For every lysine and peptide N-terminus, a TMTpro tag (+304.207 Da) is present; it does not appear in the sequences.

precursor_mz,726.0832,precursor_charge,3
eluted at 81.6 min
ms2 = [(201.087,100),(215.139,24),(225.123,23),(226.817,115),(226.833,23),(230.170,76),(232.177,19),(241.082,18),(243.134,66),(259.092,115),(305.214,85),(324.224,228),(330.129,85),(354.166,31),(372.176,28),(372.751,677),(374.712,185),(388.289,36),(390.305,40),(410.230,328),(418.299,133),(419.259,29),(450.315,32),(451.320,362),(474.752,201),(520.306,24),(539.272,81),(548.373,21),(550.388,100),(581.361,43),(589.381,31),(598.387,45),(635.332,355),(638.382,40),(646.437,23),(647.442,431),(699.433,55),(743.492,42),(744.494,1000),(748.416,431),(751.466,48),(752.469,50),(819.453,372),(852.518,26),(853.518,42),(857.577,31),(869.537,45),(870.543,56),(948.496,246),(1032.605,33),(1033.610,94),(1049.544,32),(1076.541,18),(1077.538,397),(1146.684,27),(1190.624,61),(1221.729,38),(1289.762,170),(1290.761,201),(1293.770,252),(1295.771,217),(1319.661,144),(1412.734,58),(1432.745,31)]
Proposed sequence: NTDIAEELELPPVK, 99%
Chemical formula: C85[13C]14H164N18[15N]4O31 | Intensity explained: 65% | Backbone bonds with an ion: 13 of 13 | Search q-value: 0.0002 | Measured neutral mass: 2175.228 Da | Stretches of unproven order: none
Annotated peaks: 201.087 [internal AE]; 215.139 [internal EL-CO]; 225.123 [internal EL-H2O]; 241.082 [internal EE-H2O]; 243.134 [internal EL]; 259.092 [internal EE]; 305.214 [tag ion]; 324.224 [y3++]; 330.129 [internal AEE]; 354.166 [internal EEL-H2O]; 372.176 [internal EEL]; 372.751 [y4++]; 419.259 [b1]; 451.320 [y1]; 520.306 [b2]; 550.388 [y2]; 635.332 [b3]; 647.442 [y3]; 744.494 [y4]; 748.416 [b4]; 819.453 [b5]; 857.577 [y5]; 948.496 [b6]; 1049.544 [a7]; 1077.538 [b7]; 1190.624 [b8]; 1319.661 [b9]; 1432.745 [b10]
Probably mixed in: LYGLTFK, 2+, precursor 725.45. Ions: 581.361 [b2]; 598.387 [y2]; 638.382 [b3]; 699.433 [y3]; 751.466 [b4]; 852.518 [b5]; 869.537 [y5]; 1032.605 [y6]

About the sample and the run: Proteolysis was carried out with trypsin. Instrument = Orbitrap Fusion Lumos.